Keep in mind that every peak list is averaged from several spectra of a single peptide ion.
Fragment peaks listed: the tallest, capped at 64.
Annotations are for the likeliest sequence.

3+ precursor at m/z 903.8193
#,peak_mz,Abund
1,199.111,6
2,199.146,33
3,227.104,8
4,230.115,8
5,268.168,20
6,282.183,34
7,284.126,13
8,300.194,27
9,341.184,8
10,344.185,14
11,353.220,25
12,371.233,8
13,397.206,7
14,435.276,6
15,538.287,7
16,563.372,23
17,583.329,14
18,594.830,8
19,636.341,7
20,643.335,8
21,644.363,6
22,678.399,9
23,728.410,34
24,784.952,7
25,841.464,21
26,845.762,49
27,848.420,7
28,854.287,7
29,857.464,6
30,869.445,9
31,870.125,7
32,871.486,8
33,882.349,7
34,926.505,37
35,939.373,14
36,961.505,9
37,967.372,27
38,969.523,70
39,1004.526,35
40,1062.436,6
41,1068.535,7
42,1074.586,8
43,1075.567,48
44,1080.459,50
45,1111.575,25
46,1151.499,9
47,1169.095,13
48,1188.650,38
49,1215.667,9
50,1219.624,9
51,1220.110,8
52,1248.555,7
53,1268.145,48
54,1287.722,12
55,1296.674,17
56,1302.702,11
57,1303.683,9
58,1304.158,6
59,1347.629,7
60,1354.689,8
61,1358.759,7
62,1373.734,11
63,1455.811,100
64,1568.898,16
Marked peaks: y3 +FIR at 435.28, y4 +K at 563.37, y5 +D at 678.40, y6 +Y at 841.46, y7 +Y at 1004.53, y8 +A at 1075.57, y8++ at 538.29, y9 +L at 1188.65, y9++ at 594.83, y10 +V at 1287.72, y10++ at 644.36, y11 +A at 1358.76, y12 +P at 1455.81, y12++ at 728.41, y13 +I at 1568.90, y13++ at 784.95, b2 +VV at 199.15, b3 +T at 300.19, b4 +A at 371.23, b4-H2O at 353.22, int PT at 199.11, int PAV at 268.17, int IPA at 282.18
Ranking: {"VVTAPTNGAC[+57.0215]GIIPAVLAYYDKFIR": 0.99}
Monoisotopic mass: 2708.4360 Da
Share of listed intensity explained: 47%
Source protein: L-serine dehydratase 2 (sdaB, P30744)
Location: 281-305
Species: Escherichia coli
Residues whose order the peaks leave open: P5-I12, F23-R25

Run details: The sample was obtained from Escherichia coli. The peptide ions were fragmented by HCD.